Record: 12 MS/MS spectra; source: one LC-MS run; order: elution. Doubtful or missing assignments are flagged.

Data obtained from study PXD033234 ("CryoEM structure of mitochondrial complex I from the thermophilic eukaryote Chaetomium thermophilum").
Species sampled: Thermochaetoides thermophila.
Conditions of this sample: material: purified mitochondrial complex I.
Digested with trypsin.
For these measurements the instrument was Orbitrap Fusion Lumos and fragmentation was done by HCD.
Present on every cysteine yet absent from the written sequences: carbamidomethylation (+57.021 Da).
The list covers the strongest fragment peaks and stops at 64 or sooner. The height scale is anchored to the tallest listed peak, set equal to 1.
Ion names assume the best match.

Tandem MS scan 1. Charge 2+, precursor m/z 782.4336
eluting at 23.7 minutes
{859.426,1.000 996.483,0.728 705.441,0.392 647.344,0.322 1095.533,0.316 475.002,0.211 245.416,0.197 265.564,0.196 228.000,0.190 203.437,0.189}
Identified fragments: y_6 (647.344), b_6 (705.441), y_8 (859.426), y_9 (996.483)
Likeliest peptide: VLKQVHPDTGISNR (strong)
Mods: none | Theoretical neutral mass: 1562.8529 Da | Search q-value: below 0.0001 | Taxon: Chaetomium thermophilum | Residues whose order the peaks leave open: V1-V5, P7-D8, T9-R14

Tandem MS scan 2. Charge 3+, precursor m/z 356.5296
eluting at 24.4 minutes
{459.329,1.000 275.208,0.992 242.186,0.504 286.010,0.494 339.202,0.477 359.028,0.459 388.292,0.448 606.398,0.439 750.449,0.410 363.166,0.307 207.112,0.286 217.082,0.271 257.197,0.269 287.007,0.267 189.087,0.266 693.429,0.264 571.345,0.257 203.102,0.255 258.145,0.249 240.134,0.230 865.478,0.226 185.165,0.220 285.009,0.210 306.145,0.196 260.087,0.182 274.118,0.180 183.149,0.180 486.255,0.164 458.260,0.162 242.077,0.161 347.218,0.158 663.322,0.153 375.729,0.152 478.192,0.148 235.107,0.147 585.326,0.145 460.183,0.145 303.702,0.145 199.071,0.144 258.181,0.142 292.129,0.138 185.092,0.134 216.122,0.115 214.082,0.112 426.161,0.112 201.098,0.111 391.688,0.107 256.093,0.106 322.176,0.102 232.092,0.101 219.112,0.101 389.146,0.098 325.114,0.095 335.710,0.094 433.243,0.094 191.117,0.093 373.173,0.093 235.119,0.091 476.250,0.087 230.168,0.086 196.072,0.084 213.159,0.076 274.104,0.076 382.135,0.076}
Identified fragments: b_2-H2O (185.092), b_2 (203.102), y_4^2 (230.168), int. DGS-H2O (242.077), int. TDG-H2O (256.093), y_2-H2O (257.197), y_2-NH3 (258.181), int. DGS (260.087), int. TDG (274.104), int. GSF-H2O (274.118), y_2 (275.208), int. GSF (292.129), y_5^2 (303.702), int. SFA (306.145), y_6^2 (347.218), int. GSFA (363.166), y_7^2 (375.729), y_3 (388.292), y_8^2 (433.243), y_4 (459.329), y_5 (606.398), y_6 (693.429), y_7 (750.449), y_8 (865.478)
Likeliest peptide: TTDGSFAIKK (very strong)
Mods: none | Theoretical neutral mass: 1066.5659 Da | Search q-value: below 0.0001 | Taxon: Chaetomium thermophilum | Residues whose order the peaks leave open: none

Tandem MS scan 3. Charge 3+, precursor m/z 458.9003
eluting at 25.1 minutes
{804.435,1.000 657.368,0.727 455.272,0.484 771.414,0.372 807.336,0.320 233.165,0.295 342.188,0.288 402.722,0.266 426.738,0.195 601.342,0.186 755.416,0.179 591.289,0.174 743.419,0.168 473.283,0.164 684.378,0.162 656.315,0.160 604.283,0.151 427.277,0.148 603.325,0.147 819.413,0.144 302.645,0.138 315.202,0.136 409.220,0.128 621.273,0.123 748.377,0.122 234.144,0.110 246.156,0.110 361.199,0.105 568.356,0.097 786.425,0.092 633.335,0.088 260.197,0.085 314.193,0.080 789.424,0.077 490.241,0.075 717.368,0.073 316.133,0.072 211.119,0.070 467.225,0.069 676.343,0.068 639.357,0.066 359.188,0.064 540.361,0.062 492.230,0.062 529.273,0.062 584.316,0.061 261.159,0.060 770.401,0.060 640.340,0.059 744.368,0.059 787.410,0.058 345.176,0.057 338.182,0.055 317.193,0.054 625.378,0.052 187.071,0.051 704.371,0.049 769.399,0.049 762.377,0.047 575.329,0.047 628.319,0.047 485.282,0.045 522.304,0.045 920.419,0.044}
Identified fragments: y_2 (234.144), a_3 (314.193), b_3 (342.188), y_3-H2O (345.176), a_4 (427.277), b_4 (455.272), y_4 (492.230), a_5 (540.361), b_5 (568.356), y_5 (621.273), b_6 (625.378), y_7 (807.336), y_8 (920.419)
Likeliest peptide: RNALLGEEEESK (very strong)
Mods: none | Theoretical neutral mass: 1373.6787 Da | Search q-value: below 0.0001 | Taxon: Chaetomium thermophilum | Residues whose order the peaks leave open: R1-A3, S11-K12

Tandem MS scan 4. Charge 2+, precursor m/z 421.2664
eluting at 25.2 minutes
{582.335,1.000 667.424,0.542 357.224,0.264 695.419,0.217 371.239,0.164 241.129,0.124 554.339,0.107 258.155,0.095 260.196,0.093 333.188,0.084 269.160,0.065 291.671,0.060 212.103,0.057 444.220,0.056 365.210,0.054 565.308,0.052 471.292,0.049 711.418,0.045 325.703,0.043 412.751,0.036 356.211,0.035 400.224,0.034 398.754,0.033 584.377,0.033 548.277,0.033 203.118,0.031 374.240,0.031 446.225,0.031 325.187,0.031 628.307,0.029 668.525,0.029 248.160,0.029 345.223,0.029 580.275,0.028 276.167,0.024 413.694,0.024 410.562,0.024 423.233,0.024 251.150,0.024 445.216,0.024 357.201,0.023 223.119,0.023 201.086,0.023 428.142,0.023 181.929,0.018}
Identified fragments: int. PN (212.103), b_2-NH3 (241.129), b_2 (258.155), y_2 (260.196), b_5^2 (291.671), int. LPN (325.187), b_3 (371.239), y_3 (374.240), p-NH3^2 (412.751), y_4 (471.292), a_5 (554.339), b_5-NH3 (565.308), b_5 (582.335), y_5 (584.377), a_6 (667.424), b_6 (695.419)
Likeliest peptide: TRLPNIK (very strong)
Mods: none | Theoretical neutral mass: 840.5181 Da | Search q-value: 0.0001 | Taxon: Chaetomium thermophilum | Residues whose order the peaks leave open: T1-R2

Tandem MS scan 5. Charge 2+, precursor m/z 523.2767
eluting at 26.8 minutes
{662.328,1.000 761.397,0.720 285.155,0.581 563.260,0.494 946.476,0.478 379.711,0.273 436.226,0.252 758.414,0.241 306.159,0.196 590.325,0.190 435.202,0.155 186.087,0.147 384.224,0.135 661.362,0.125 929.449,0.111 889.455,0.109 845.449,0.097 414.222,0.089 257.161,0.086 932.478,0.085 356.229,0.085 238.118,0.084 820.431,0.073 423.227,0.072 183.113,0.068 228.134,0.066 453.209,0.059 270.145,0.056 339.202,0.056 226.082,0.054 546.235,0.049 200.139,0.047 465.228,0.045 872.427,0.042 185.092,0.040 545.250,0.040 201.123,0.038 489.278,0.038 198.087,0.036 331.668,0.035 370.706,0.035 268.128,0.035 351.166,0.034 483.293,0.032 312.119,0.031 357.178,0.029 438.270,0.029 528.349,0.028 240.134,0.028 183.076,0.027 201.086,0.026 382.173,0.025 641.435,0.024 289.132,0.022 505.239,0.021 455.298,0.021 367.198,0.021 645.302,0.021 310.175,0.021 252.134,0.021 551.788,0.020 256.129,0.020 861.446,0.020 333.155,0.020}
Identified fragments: int. GQ (186.087), int. QV-CO (200.139), int. QV (228.134), a_3 (257.161), b_3-NH3 (268.128), b_3 (285.155), y_2-NH3 (289.132), y_2 (306.159), y_5^2 (331.668), a_4 (356.229), int. VQE (357.178), b_4-NH3 (367.198), b_4 (384.224), y_3 (435.202), y_7-H2O^2 (436.226), a_5 (455.298), y_8-NH3^2 (465.228), b_5 (483.293), y_4-H2O (545.250), y_4-NH3 (546.235), y_4 (563.260), y_5-NH3 (645.302), y_5 (662.328), y_6 (761.397), y_7-NH3 (872.427), y_7 (889.455), y_8-NH3 (929.449), y_8 (946.476)
Likeliest peptide: VGQVVQEMR (very strong)
Mods: none | Theoretical neutral mass: 1044.5386 Da | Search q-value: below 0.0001 | Taxon: Chaetomium thermophilum | Residues whose order the peaks leave open: M8-R9
Likely co-fragmented peptide: LSSPATLNSR, charge 2, m/z 523.29; its peaks: b_2 (201.123), y_4 (489.278), y_5 (590.325), y_6 (661.362), y_7 (758.414), y_8 (845.449), y_9 (932.478)

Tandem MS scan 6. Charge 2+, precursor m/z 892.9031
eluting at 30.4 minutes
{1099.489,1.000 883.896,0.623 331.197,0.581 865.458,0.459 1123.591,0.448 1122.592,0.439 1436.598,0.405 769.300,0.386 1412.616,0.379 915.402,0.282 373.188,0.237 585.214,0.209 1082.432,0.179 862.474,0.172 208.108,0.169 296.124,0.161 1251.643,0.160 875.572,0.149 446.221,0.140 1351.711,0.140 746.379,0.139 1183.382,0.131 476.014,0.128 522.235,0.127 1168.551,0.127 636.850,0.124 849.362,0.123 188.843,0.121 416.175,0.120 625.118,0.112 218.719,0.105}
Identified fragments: b_2-H2O (208.108), y_3 (331.197), b_3 (373.188), y_4 (446.221), int. PDEQD (585.214), p-H2O^2 (883.896), y_8 (915.402), y_10 (1099.489), y_13 (1412.616), b_13-H2O (1436.598)
Likeliest peptide: QPFPSEPSPDEQDPSK (strong)
Mods: none | Theoretical neutral mass: 1783.7901 Da | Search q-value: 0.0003 | Taxon: Chaetomium thermophilum | Residues whose order the peaks leave open: Q1-F3, P4-E6, P7-S8, P9-Q12, P14-K16

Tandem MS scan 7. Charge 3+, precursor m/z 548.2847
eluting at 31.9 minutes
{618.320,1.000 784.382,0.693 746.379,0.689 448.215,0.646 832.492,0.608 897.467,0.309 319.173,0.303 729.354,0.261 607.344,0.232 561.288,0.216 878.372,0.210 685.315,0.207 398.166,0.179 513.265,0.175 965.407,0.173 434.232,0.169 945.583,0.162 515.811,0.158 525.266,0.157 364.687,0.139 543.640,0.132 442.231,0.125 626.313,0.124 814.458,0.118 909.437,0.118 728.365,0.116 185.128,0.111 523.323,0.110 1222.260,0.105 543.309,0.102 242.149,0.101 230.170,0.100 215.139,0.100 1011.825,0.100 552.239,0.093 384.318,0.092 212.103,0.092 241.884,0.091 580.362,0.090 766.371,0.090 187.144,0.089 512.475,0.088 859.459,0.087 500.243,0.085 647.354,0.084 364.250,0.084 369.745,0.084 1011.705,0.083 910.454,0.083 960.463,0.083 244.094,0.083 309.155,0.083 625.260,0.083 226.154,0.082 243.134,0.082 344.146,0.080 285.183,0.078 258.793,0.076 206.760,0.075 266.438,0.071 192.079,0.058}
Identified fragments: int. GPG (212.103), int. LQ (242.149), y_3 (319.173), int. DEV (344.146), y_7-H2O^2 (364.687), y_4 (448.215), b_10^2 (513.265), y_6 (618.320), int. PGKDEV (626.313), b_7 (685.315), y_7-H2O (728.365), y_7-NH3 (729.354), y_7 (746.379), b_8-H2O (766.371), b_8 (784.382), y_8 (859.459), b_9 (897.467)
Likeliest peptide: TGPGKDEVLQAVEGSR (strong)
Mods: none | Theoretical neutral mass: 1641.8322 Da | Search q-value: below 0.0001 | Taxon: Chaetomium thermophilum | Residues whose order the peaks leave open: T1-E7, A11-V12, G14-R16

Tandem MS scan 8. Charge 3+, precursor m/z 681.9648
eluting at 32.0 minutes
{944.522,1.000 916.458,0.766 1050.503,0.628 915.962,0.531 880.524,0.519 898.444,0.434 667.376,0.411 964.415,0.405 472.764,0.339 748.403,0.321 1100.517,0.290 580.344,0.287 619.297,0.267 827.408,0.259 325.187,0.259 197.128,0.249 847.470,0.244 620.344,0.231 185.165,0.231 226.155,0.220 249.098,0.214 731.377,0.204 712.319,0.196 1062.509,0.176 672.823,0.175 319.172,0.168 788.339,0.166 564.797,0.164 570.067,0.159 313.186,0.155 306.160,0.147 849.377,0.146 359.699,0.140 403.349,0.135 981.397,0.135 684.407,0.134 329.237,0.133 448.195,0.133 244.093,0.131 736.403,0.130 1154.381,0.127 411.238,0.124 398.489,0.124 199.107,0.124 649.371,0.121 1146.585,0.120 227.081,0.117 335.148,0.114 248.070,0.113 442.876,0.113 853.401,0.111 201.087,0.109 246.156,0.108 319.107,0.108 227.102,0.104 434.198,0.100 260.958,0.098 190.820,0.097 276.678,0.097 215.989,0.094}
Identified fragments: b_2 (249.098), y_3 (319.172), b_4 (448.195), y_5 (619.297), y_7 (849.377), y_8 (964.415), b_9 (981.397)
Likeliest peptide: [-17.0265]-QHQASSPFDVDTEYHSGR (strong)
Mods: cyclisation to pyroglutamate on the N-terminus | Theoretical neutral mass: 2042.8718 Da | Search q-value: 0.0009 | Taxon: Chaetomium thermophilum | Residues whose order the peaks leave open: Q1-H2, Q3-A4, S5-D9, T12-E13, Y14-H15, S16-R18

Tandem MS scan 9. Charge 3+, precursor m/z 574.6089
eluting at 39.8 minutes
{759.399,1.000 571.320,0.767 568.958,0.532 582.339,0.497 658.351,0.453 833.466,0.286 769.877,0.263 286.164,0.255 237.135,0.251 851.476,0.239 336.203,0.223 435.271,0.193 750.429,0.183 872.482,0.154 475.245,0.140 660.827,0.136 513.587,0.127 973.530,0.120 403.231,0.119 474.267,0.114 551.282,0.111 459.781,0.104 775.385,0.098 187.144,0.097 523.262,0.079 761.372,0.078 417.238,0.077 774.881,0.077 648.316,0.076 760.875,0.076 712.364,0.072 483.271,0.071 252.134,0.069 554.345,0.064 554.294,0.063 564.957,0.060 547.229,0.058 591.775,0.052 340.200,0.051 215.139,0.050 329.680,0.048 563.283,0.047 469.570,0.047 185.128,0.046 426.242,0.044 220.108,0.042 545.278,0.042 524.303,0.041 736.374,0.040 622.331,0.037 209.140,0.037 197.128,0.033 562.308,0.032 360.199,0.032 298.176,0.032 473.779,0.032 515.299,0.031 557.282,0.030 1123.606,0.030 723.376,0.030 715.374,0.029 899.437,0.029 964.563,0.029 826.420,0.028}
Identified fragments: y_3 (360.199), y_4 (523.262), y_5 (622.331), y_6 (736.374), y_7 (899.437)
Likeliest peptide: SGTDYSVLYNVYGQR (strong)
Mods: none | Theoretical neutral mass: 1720.8057 Da | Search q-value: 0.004 | Taxon: Chaetomium thermophilum | Residues whose order the peaks leave open: S1-L8, G13-R15
Likely co-fragmented peptide: VHVVFPATITSPGLER, charge 3, m/z 574.99; its peaks: b_2 (237.135), b_3 (336.203), b_4 (435.271), y_4 (474.267), y_5 (571.320), b_5 (582.339), y_6 (658.351), b_7 (750.429), y_7 (759.399), b_8 (851.476), y_8 (872.482), b_9 (964.563), y_9 (973.530)

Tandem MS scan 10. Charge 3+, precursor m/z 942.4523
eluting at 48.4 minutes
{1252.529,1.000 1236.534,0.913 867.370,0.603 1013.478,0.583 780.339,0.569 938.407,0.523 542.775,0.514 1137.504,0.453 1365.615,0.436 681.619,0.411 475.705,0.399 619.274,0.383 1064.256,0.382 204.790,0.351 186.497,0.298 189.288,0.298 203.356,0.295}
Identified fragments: b_10-H2O^2 (542.775), y_7 (867.370), y_8 (938.407), y_10 (1137.504), y_11 (1252.529), y_12 (1365.615)
Likeliest peptide: GTVVKDTWNTISSAIDAQATMEEMAR (weak)

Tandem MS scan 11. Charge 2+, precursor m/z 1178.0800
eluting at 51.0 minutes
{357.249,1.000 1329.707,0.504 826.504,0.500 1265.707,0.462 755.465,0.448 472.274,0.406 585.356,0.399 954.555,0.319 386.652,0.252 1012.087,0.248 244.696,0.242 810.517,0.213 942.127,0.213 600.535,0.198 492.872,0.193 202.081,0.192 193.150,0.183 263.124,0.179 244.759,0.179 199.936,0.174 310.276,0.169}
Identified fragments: int. NS (202.081), y_3 (357.249), y_4 (472.274), y_5 (585.356), y_7 (755.465), y_8 (826.504), y_9 (954.555), y_12-CH4SO (1265.707), y_12 (1329.707)
Likeliest peptide: GFNSATGEYVDM[+15.9949]IQAGILDPLK (strong)
Mods: oxidation on M12 | Theoretical neutral mass: 2354.1464 Da | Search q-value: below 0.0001 | Taxon: Chaetomium thermophilum | Residues whose order the peaks leave open: G1-V10, D11-I13, G16-I17, P20-K22

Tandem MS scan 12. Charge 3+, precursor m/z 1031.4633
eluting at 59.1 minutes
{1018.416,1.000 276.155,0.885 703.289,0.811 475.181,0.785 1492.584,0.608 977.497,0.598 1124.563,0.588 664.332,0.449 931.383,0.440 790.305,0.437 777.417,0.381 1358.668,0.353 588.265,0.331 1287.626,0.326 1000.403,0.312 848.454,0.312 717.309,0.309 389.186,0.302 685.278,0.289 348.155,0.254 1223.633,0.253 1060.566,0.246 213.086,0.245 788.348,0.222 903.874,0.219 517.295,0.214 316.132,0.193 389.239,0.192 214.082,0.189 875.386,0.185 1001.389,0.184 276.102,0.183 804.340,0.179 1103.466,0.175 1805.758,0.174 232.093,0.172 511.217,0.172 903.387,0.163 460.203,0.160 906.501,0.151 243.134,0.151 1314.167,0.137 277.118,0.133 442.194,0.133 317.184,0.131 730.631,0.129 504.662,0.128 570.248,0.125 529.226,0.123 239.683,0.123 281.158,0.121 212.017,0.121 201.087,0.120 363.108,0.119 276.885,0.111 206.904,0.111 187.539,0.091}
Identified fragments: int. EA (201.087), int. DP (213.086), b_3-H2O (214.082), b_3 (232.093), int. LE (243.134), int. M[+15.9949]Q (276.102), y_2 (276.155), int. FE (277.118), int. PMS (316.132), int. FEA (348.155), int. LM[+15.9949]Q (389.186), y_3 (389.239), b_5-H2O (442.194), b_5 (460.203), int. PDFD (475.181), int. EAYF (511.217), y_4 (517.295), b_6-H2O (570.248), b_6 (588.265), y_5 (664.332), b_7-H2O (685.278), b_7 (703.289), int. PDFDLE (717.309), y_6 (777.417), y_7 (848.454), a_9 (903.387), b_9 (931.383), y_8 (977.497), b_10-H2O (1000.403), b_10-NH3 (1001.389), b_10 (1018.416), y_9-CH4SO (1060.566), y_9 (1124.563), y_10-CH4SO (1223.633), y_10 (1287.626), y_11 (1358.668), b_14 (1492.584), b_17 (1805.758)
Likeliest peptide: SSGLDQDPMSPDFDLEAYFEALM[+15.9949]QLKE (very strong)
Mods: oxidation on M23 | Theoretical neutral mass: 3091.3678 Da | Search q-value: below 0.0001 | Taxon: Chaetomium thermophilum | Residues whose order the peaks leave open: S1-G3, L4-D5, P8-M9, P11-D14, L15-E16, K26-E27